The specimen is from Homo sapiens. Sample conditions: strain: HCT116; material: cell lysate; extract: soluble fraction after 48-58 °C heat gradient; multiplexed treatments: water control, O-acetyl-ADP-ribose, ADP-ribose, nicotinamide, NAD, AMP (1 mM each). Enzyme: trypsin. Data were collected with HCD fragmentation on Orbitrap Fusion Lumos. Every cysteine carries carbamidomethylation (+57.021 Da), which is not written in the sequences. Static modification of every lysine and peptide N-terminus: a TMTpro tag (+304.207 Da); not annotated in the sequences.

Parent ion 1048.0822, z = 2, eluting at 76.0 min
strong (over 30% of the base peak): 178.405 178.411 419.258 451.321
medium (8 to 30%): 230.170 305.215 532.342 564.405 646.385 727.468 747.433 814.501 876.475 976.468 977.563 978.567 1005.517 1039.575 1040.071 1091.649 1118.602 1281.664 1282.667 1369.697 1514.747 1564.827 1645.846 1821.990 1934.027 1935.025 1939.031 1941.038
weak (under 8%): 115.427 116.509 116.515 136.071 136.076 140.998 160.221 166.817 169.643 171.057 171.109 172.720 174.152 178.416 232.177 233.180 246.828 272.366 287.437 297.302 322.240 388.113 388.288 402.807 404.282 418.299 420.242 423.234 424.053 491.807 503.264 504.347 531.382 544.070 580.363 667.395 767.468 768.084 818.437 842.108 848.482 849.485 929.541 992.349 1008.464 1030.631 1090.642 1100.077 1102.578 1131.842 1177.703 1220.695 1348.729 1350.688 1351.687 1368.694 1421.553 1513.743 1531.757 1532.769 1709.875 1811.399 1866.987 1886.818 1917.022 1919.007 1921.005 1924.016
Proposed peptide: NINTEELYSYLK
Estimated confidence: 99%
Formula: C83[13C]14H153N17[15N]4O29
Precursor mass error: +0.2 ppm
Share of listed intensity explained: 39%
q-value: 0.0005
Species: Homo sapiens
Measured neutral mass: 2094.150 Da
Residues whose order the peaks leave open: none
Peak identities:
136.076 imm Y
305.215 intact tag
419.258 b1
451.321 y1
504.347 a2
532.342 b2
564.405 y2
646.385 b3
727.468 y3
747.433 b4
814.501 y4
848.482 a5
876.475 b5
977.563 y5
978.567 y5 M+1
1005.517 b6
1039.575 precursor-NH3++
1040.071 precursor-NH3++ M+1
1090.642 y6
1118.602 b7
1281.664 b8
1348.729 y8
1350.688 b9-H2O
1351.687 b9-H2O M+1
1368.694 b9
1513.743 b10-H2O
1514.747 b10-NH3
1531.757 b10
1532.769 b10 M+1